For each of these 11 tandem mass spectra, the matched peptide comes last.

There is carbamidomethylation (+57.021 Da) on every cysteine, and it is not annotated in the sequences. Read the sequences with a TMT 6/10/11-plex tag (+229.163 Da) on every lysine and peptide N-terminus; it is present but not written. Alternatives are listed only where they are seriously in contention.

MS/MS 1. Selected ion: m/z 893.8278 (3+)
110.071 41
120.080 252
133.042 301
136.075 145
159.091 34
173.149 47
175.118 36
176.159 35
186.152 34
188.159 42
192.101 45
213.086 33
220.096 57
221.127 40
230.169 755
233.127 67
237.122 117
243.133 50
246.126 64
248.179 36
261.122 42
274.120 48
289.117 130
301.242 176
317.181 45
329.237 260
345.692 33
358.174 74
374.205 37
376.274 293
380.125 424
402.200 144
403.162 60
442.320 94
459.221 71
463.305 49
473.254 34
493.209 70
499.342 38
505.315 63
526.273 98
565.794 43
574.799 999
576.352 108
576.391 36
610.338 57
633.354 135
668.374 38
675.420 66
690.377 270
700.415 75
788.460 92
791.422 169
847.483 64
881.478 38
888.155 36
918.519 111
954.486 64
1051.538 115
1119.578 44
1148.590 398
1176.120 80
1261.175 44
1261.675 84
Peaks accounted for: imm(F) at 120.080; tag ion at 230.169; a1 at 301.242; b1 at 329.237; y1 at 376.274; b2 at 442.320; b3 at 499.342; y2 at 505.315; y3 at 576.352; y9++ at 668.374; y4 at 675.420; b5 at 700.415; b6 at 847.483; y13++ at 881.478; p-NH3+++ at 888.155; b7 at 918.519; y18++ at 1119.578; y19++ at 1176.120
Putative peptide: VIGSNFAPTVERDEFLVAEK, 99%
Explained intensity: 34%; Protein match: Gamma-tubulin complex component 3 (Tubgcp3, P58854); Stretches of unproven order: S4-N5, P8-E11, R12-L16

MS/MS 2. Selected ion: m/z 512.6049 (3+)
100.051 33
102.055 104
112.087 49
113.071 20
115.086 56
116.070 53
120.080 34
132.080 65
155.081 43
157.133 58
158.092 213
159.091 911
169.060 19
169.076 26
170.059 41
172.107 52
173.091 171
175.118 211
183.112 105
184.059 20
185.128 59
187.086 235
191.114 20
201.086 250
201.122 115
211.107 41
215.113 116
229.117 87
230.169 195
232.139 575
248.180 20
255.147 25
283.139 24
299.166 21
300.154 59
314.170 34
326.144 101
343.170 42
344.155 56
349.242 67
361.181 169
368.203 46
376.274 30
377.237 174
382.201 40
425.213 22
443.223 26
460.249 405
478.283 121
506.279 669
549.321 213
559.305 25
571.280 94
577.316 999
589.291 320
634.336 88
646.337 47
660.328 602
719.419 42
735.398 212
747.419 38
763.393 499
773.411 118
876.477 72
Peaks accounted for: imm(E) at 102.055; imm(R-NH3) at 112.087; imm(F) at 120.080; LA-CO internal at 157.133; y1-NH3 at 158.092; imm(W) at 159.091; EA-CO internal at 173.091; y1 at 175.118; LA internal at 185.128; EA internal at 201.086; EV-CO internal at 201.122; EV-H2O internal at 211.107; y2-NH3 at 215.113; EV internal at 229.117; tag ion at 230.169; y2 at 232.139; AEV internal at 300.154; LAE internal at 314.170; y3-H2O at 343.170; y3-NH3 at 344.155; a1 at 349.242; y3 at 361.181; b1 at 377.237; y4-NH3 at 443.223; y4 at 460.249; a2 at 478.283; b2 at 506.279; a3 at 549.321; b3-H2O at 559.305; y5-H2O at 571.280; b3 at 577.316; y5 at 589.291; y6 at 660.328; a4 at 735.398; b4 at 763.393; y7 at 773.411; b5 at 876.477
Putative peptide: FEAWLAEVEGR, 99%
Explained intensity: 86%; Protein match: Formin-binding protein 1 (Fnbp1, Q80TY0); Stretches of unproven order: none

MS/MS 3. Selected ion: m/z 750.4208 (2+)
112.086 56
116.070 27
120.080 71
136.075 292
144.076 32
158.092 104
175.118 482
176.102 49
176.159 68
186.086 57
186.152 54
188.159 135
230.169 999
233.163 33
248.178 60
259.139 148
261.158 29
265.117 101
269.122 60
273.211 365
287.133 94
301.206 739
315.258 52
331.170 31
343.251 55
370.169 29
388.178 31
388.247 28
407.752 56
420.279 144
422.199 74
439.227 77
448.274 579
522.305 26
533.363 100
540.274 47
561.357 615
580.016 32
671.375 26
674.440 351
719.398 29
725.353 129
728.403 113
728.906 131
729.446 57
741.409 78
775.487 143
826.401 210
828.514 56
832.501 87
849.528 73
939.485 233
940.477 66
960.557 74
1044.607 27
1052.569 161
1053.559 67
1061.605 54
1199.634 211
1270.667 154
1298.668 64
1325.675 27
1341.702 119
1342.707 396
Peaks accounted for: imm(R-NH3) at 112.086; imm(F) at 120.080; imm(Y) at 136.075; y1-NH3 at 158.092; y1 at 175.118; GQ internal at 186.086; tag ion at 230.169; FI-CO internal at 233.163; y2-NH3 at 259.139; FI internal at 261.158; TY internal at 265.117; TGQ-H2O internal at 269.122; a1 at 273.211; TGQ internal at 287.133; b1 at 301.206; TGQT internal at 388.178; a2 at 420.279; y3-NH3 at 422.199; y3 at 439.227; b2 at 448.274; a3 at 533.363; y4 at 540.274; b3 at 561.357; b4 at 674.440; y6 at 725.353; p-H2O++ at 741.409; b5 at 775.487; y7 at 826.401; b6 at 832.501; y8 at 939.485; b7 at 960.557; y9 at 1052.569; b8 at 1061.605; y10 at 1199.634
Putative peptide: AFIITGQTYTR, 99%
Explained intensity: 77%; Protein match: Adenylosuccinate lyase (Adsl, P54822); Stretches of unproven order: Y9-T10

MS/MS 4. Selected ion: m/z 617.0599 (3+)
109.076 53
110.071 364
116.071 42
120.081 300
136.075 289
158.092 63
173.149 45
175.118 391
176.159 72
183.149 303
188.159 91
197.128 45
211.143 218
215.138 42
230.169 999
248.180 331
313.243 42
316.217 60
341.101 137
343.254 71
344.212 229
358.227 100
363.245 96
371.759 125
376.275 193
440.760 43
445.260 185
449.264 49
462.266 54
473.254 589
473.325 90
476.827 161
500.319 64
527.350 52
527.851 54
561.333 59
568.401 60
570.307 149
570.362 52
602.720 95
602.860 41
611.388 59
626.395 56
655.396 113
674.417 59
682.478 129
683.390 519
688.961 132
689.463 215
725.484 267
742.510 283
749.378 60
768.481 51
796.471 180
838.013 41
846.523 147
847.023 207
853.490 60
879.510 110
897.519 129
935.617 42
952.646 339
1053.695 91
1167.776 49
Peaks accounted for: y1-NH3 at 158.092; y1 at 175.118; PL-CO internal at 183.149; LT-H2O internal at 197.128; PL internal at 211.143; LT internal at 215.138; tag ion at 230.169; a1 at 316.217; b1 at 344.212; y4-NH3++ at 363.245; y4++ at 371.759; a2 at 445.260; b2 at 473.254; y6++ at 476.827; y7++ at 527.350; y7++ iso1 at 527.851; PLK internal at 568.401; b3 at 570.307; p-NH3+++ at 611.388; a4 at 655.396; b4 at 683.390; y10++ at 688.961; y10++ iso1 at 689.463; y4-NH3 at 725.484; y4 at 742.510; a5 at 768.481; b5 at 796.471; b6-H2O at 879.510; b6 at 897.519; y6-NH3 at 935.617; y6 at 952.646; y7 at 1053.695
Putative peptide: NEPLLTPIPLKR, 99%
Explained intensity: 65%; Protein match: DNA polymerase alpha catalytic subunit (Pola1, P33609); Stretches of unproven order: P7-I8, P9-K11

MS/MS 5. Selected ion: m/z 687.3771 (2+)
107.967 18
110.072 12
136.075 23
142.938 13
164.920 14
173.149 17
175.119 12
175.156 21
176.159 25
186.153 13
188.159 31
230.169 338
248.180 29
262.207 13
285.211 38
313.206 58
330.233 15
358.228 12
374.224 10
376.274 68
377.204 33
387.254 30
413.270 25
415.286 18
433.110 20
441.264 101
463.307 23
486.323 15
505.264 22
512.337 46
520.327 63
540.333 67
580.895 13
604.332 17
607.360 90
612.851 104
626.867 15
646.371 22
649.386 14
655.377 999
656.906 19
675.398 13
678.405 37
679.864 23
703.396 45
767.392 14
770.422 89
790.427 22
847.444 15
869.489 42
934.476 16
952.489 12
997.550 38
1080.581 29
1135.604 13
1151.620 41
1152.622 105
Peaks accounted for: imm(Y) at 136.075; tag ion at 230.169; y1 at 376.274; b1 at 377.204; b2-CH4SO at 441.264; y2 at 463.307; b2 at 505.264; y3 at 520.327; b3-CH4SO at 540.333; b3 at 604.332; y4 at 607.360; p-CH4SO++ at 655.377; b4-CH4SO at 703.396; b4 at 767.392; y5 at 770.422; b5-CH4SO at 790.427; b6-CH4SO at 847.444; y6 at 869.489; b7-CH4SO at 934.476; y7 at 997.550
Putative peptide: M(ox)QVYSGSK, 99%
Explained intensity: 69%; Protein match: Elongin-A (Eloa, Q8CB77); Stretches of unproven order: none

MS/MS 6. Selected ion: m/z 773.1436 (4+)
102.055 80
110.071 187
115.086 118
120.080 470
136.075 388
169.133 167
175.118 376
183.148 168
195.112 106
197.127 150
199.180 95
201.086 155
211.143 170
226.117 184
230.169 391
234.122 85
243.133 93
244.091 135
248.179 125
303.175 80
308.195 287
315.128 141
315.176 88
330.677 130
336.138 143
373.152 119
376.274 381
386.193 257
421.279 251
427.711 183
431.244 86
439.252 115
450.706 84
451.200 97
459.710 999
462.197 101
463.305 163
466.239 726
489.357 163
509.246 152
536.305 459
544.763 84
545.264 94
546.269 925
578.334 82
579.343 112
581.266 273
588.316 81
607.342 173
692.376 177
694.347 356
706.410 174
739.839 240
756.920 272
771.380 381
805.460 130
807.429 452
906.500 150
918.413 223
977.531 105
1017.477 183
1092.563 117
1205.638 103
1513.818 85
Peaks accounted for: imm(E) at 102.055; imm(F) at 120.080; imm(Y) at 136.075; VP-CO internal at 169.133; y1 at 175.118; PL-CO internal at 183.148; PP internal at 195.112; VP internal at 197.127; AE internal at 201.086; PL internal at 211.143; PQ internal at 226.117; tag ion at 230.169; EN internal at 244.091; y2 at 303.175; PPL internal at 308.195; AEN internal at 315.128; PQM(ox) internal at 373.152; PPLL internal at 421.279; b2 at 431.244; PLLD internal at 439.252; AENF internal at 462.197; y3 at 466.239; PPLLD internal at 536.305; b3 at 546.269; y4 at 581.266; PPLLDA internal at 607.342; y5 at 694.347; y13++ at 756.920; b5 at 771.380; y6 at 807.429; y7 at 906.500; b6 at 918.413; y8 at 977.531; b7 at 1017.477; y9 at 1092.563; y10 at 1205.638
Putative peptide: SNDPQM(ox)VAENFVPPLLDAVLIDYQR, 90%
Explained intensity: 65%; Protein match: Exportin-1 (Xpo1, Q6P5F9); Stretches of unproven order: S1-N2, P4-Q5, A8-V12, P13-L15

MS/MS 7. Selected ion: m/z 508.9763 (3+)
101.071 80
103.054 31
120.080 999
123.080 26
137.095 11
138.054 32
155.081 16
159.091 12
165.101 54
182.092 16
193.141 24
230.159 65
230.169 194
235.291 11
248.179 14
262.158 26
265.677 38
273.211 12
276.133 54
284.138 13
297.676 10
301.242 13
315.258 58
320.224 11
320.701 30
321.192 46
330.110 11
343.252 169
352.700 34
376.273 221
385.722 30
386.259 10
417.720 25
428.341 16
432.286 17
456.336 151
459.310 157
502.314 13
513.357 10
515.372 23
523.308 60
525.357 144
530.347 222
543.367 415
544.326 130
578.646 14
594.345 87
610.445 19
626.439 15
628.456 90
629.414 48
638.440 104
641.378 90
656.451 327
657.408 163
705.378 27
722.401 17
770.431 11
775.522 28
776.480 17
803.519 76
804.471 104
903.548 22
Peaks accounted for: imm(Q) at 101.071; imm(F) at 120.080; y2-CH4SO++ at 230.159; tag ion at 230.169; y2++ at 262.158; y3-CH4SO++ at 265.677; FQ internal at 276.133; y3++ at 297.676; a1 at 315.258; b1 at 343.252; y1 at 376.273; a2 at 428.341; b2 at 456.336; y2-CH4SO at 459.310; a3 at 515.372; y2 at 523.308; b3-H2O at 525.357; y3-CH4SO at 530.347; b3 at 543.367; y3 at 594.345; a4 at 628.456; b4-H2O at 638.440; b4 at 656.451; y4-NH3 at 705.378; y4 at 722.401; a5 at 775.522; b5 at 803.519
Putative peptide: LISLFQAM(ox)K, 99%
Explained intensity: 77%; Protein match: Plectin (Plec, Q9QXS1); Stretches of unproven order: none

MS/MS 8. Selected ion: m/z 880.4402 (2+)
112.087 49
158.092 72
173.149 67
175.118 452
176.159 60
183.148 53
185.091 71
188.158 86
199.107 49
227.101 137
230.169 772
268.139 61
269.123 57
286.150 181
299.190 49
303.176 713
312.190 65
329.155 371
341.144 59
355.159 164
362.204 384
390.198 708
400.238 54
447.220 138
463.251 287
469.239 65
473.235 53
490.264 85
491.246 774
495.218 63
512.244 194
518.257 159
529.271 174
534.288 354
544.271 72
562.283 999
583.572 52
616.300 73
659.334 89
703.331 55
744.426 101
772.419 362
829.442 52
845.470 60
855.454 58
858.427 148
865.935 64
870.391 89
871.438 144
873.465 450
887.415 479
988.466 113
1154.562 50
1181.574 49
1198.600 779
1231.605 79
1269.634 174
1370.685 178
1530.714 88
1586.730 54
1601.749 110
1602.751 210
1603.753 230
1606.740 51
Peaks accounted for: imm(R-NH3) at 112.087; y1-NH3 at 158.092; y1 at 175.118; PS internal at 185.091; TP internal at 199.107; PE internal at 227.101; tag ion at 230.169; y2-NH3 at 286.150; y2 at 303.176; PLT internal at 312.190; PEQ internal at 355.159; a1 at 362.204; b1 at 390.198; a2 at 463.251; b2-H2O at 473.235; b2 at 491.246; y4-NH3 at 512.244; y4 at 529.271; a3 at 534.288; b3-H2O at 544.271; b3 at 562.283; y5 at 616.300; b4 at 659.334; y6 at 703.331; a5 at 744.426; b5 at 772.419; a6 at 845.470; b6-H2O at 855.454; y8-NH3 at 870.391; p-H2O++ at 871.438; b6 at 873.465; y8 at 887.415; y9 at 988.466; y11-NH3 at 1181.574; y11 at 1198.600; b10 at 1231.605; y12 at 1269.634; y13 at 1370.685
Putative peptide: CTAPLTPSSSPEQR, 99%
Explained intensity: 80%; Protein match: Serine/threonine-protein phosphatase 6 regulatory subunit 3 (Ppp6r3, Q922D4); Stretches of unproven order: P7-S8, P11-E12

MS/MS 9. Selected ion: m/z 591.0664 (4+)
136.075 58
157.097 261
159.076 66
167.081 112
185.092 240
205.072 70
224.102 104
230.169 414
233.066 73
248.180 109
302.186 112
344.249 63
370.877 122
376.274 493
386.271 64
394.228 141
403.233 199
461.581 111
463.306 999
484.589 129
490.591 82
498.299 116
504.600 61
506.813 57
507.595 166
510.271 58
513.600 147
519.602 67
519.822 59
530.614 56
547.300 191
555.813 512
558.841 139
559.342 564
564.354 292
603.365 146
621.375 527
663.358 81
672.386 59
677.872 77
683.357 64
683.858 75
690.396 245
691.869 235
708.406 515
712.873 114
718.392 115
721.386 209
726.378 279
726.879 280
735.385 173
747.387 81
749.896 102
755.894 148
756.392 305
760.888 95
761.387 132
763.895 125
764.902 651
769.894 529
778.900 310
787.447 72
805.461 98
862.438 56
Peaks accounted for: SP-CO internal at 157.097; AS internal at 159.076; SP-H2O internal at 167.081; SP internal at 185.092; tag ion at 230.169; y4-H2O++ at 302.186; b7+++ at 370.877; y1 at 376.274; b1 at 386.271; y6-H2O++ at 394.228; y6++ at 403.233; b11+++ at 461.581; y2 at 463.306; b12+++ at 490.591; b6++ at 498.299; b13+++ at 519.602; b7-NH3++ at 547.300; b7++ at 555.813; y3 at 564.354; y4-H2O at 603.365; y4 at 621.375; b10++ at 663.358; b11-NH3++ at 683.357; b11-NH3++ iso1 at 683.858; y5-H2O at 690.396; b11++ at 691.869; y5 at 708.406; b12-H2O++ at 726.378; b12-H2O++ iso1 at 726.879; b12++ at 735.385; b13-H2O++ at 769.894; b13++ at 778.900; y6-H2O at 787.447; y6 at 805.461
Putative peptide: RVQRPEDASGGSSPSGTSK, 99%
Explained intensity: 66%; Protein match: Ena/VASP-like protein (Evl, P70429); Stretches of unproven order: V2-E6, A8-G10

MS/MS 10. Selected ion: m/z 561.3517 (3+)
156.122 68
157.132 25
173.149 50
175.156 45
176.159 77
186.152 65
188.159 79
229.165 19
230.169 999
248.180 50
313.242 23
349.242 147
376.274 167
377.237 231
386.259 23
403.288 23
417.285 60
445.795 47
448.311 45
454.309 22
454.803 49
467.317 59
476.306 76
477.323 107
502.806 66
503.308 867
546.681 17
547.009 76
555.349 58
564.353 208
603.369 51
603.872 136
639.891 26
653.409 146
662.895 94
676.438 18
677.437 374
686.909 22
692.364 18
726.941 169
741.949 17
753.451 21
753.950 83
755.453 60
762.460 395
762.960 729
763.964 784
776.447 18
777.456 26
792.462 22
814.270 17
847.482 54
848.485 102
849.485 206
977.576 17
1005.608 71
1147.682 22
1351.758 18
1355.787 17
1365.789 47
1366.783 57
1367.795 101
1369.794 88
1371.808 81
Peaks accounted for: tag ion at 230.169; a1 at 349.242; y1 at 376.274; b1 at 377.237; b3++ at 417.285; b4++ at 445.795; a2 at 448.311; b2 at 476.306; y2 at 477.323; b5++ at 503.308; p-H2O+++ at 555.349; y3 at 564.353; b7++ at 603.369; y7++ at 603.872; y8++ at 653.409; y4 at 677.437; y5 at 792.462; y6 at 849.485; b5 at 1005.608
Putative peptide: FVKGDISTK, 99%
Explained intensity: 50%; Protein match: Propionyl-CoA carboxylase alpha chain, mitochondrial (Pcca, Q91ZA3); Stretches of unproven order: none

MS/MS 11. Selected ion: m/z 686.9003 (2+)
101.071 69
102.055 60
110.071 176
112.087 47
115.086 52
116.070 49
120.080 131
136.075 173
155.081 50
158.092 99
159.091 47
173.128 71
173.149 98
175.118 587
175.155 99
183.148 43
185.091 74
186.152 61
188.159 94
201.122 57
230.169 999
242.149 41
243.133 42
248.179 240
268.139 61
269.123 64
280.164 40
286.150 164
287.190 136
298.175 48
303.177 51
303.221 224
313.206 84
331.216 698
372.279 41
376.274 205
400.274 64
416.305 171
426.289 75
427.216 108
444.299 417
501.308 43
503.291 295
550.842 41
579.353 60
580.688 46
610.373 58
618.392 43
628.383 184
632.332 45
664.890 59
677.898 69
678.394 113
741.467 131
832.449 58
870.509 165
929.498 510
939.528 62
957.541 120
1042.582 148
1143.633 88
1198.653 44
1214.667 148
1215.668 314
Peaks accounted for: imm(Q) at 101.071; imm(E) at 102.055; imm(R-NH3) at 112.087; y1-NH3 at 158.092; SL-CO internal at 173.128; y1 at 175.118; PS internal at 185.091; SL internal at 201.122; tag ion at 230.169; LQ internal at 242.149; LE internal at 243.133; LPS-H2O internal at 280.164; y2-NH3 at 286.150; LPS internal at 298.175; y2 at 303.177; a1 at 303.221; b1 at 331.216; a2 at 416.305; b2-H2O at 426.289; PSLE internal at 427.216; b2 at 444.299; y4 at 503.291; b4-H2O at 610.373; b4 at 628.383; y5 at 632.332; p-H2O++ at 677.898; p-H2O++ iso1 at 678.394; b5 at 741.467; y7 at 832.449; b6 at 870.509; y8 at 929.498; b7-H2O at 939.528; b7 at 957.541; y9 at 1042.582
Putative peptide: TLPSLESLQR, 99%
Explained intensity: 68%; Protein match: Phosphatidylinositol 3,4,5-trisphosphate 5-phosphatase 1 (Inpp5d, Q9ES52); Stretches of unproven order: none

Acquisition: The origin of the sample is Mus musculus. Recorded for this sample: material: CD4+ T cell blasts; extract: streptavidin affinity purification; mixed: p110δ-AviTag vs control pull-down, unstimulated vs TCR-stimulated. Proteolysis was carried out with trypsin. The instrument was Q Exactive Plus, and the fragmentation method was HCD.